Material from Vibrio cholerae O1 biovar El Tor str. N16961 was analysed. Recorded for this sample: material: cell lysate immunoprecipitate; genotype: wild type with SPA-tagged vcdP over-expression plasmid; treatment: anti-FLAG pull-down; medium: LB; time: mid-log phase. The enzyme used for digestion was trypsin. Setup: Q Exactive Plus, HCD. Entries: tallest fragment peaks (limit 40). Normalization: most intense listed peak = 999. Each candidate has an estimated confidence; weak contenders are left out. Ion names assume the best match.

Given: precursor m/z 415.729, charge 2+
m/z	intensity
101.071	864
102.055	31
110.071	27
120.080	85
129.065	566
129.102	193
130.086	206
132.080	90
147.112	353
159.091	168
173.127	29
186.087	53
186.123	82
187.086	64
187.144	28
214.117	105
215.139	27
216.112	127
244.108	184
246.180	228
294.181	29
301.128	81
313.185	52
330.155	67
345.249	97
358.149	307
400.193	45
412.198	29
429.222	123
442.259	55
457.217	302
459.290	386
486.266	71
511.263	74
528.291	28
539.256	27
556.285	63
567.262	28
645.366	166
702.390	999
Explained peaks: y1 +K (147.112) | y2 +V (246.180) | y3 +V (345.249) | y4 +N (459.290) | y5 +W (645.366) | y6 +G (702.390) | b2 +GA (129.065) | b3 +G (186.087) | y1-H2O (129.102) | y1-NH3 (130.086) | b6-H2O (567.262) | a2 (101.071) | int NV-CO (186.123) | int NV (214.117) | int GW-CO (216.112) | int GW (244.108) | int WN (301.128) | int NVV (313.185) | int GWN (358.149) | int WNV (400.193) | int GWNV (457.217) | W immonium (159.091)
Peptide: GAGWNVVK
Chance of being right: 0.99
PTMs: none
Theoretical neutral mass: 829.4446 Da
Bonds covered: 6 of 7
From protein: Pyruvate dehydrogenase E1 component (VC_2414, Q9KPF4)
Residues: 283-290
Organism: Vibrio cholerae